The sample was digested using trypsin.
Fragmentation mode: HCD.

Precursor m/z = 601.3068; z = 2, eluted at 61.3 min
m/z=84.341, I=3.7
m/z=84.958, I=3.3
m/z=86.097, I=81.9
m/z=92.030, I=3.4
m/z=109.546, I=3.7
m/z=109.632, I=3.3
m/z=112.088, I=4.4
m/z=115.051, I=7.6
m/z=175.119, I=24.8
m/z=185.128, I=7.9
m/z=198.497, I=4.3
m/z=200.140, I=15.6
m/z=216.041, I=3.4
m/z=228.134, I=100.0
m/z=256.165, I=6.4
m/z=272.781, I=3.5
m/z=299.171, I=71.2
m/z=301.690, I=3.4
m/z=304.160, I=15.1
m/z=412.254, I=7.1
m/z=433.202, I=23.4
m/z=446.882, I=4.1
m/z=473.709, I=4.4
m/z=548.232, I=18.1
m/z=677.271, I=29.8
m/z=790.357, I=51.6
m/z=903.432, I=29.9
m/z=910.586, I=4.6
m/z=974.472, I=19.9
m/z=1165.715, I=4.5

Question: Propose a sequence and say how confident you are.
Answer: [Carbamyl]-ALALLEDEER
Estimated confidence: high

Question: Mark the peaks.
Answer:
- imm L/I, 86.097
- imm R-NH3, 112.088
- b1, 115.051
- y1, 175.119
- int(LA), 185.128
- a2, 200.140
- b2, 228.134
- b3, 299.171
- y2, 304.160
- b4, 412.254
- y3, 433.202
- y4, 548.232
- y5, 677.271
- y6, 790.357
- y7, 903.432
- y8, 974.472

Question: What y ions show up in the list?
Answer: y1, y2, y3, y4, y5, y6, y7 and y8.